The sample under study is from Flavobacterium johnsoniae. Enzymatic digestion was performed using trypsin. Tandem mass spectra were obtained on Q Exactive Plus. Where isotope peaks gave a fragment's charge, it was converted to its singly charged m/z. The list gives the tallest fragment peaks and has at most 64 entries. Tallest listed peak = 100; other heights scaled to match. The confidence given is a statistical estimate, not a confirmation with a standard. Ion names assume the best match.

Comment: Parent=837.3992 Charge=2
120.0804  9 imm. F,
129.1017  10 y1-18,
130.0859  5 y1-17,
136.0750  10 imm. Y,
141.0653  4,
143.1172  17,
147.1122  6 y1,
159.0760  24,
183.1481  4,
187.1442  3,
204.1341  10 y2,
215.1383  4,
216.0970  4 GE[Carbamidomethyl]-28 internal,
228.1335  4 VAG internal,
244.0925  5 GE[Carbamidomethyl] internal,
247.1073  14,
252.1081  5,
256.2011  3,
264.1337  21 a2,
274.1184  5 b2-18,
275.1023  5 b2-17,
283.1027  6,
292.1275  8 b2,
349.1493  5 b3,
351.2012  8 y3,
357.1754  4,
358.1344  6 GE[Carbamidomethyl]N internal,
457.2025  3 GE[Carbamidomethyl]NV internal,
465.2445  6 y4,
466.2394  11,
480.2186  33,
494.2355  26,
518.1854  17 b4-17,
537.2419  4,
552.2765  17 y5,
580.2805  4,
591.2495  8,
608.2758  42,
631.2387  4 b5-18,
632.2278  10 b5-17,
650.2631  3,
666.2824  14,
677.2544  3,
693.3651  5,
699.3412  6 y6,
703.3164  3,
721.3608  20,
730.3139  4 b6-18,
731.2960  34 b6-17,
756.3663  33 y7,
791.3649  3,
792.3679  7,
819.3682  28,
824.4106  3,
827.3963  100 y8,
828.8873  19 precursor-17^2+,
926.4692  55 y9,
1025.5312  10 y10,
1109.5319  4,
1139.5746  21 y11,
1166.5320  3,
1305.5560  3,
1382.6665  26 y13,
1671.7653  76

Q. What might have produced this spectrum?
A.
* QYGE[Carbamidomethyl]NVVAGFSNFGK, probability 0.90

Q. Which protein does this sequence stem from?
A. Subtilase family protein (SAMN05444388_101751, A0A1M5H8U8), residues 420 to 434.